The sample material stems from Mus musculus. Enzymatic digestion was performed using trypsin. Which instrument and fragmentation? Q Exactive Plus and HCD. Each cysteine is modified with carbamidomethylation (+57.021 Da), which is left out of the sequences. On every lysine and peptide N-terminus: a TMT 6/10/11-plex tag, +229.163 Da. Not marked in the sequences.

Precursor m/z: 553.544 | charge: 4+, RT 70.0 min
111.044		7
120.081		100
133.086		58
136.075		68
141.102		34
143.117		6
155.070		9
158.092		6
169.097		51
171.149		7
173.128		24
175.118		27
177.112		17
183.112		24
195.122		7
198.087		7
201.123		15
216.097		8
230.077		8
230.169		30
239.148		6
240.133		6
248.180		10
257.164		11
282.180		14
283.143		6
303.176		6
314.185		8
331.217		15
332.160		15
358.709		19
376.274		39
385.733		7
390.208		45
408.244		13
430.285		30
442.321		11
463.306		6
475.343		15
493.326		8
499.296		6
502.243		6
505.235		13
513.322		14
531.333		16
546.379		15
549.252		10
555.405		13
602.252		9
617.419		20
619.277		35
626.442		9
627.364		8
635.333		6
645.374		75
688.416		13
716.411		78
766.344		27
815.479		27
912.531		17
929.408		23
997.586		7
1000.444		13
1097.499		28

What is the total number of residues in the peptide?
18 amino acid residues.

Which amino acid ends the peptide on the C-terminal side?
R, that is, arginine.

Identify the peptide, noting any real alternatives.
TVTNAVVTVPAYFNDSQR [almost certain, 99%]

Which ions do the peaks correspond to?
120.081 -> imm. F, 716.411 -> b5+, 645.374 -> b4+, 136.075 -> imm. Y, 169.097 -> int(PA), 390.208 -> y3+, 619.277 -> y5+, 141.102 -> int(PA-CO), 230.169 -> whole tag, 430.285 -> b2+, 1097.499 -> y9+, 815.479 -> b6+, 175.118 -> y1+, 766.344 -> y6+, 183.112 -> int(VT-H2O), 173.128 -> int(VT-CO), 929.408 -> y7+, 531.333 -> b3+, 331.217 -> b1+, 332.160 -> int(PAY), 201.123 -> int(VT), 513.322 -> b3-H2O+, 505.235 -> y4+, 1000.444 -> y8+, 688.416 -> a5+, 549.252 -> y9++, 602.252 -> y5-NH3+, 230.077 -> int(ND), 627.364 -> b4-H2O+, 216.097 -> int(TN), 997.586 -> b8-H2O+, 198.087 -> int(TN-H2O), 303.176 -> y2+, 158.092 -> y1-NH3+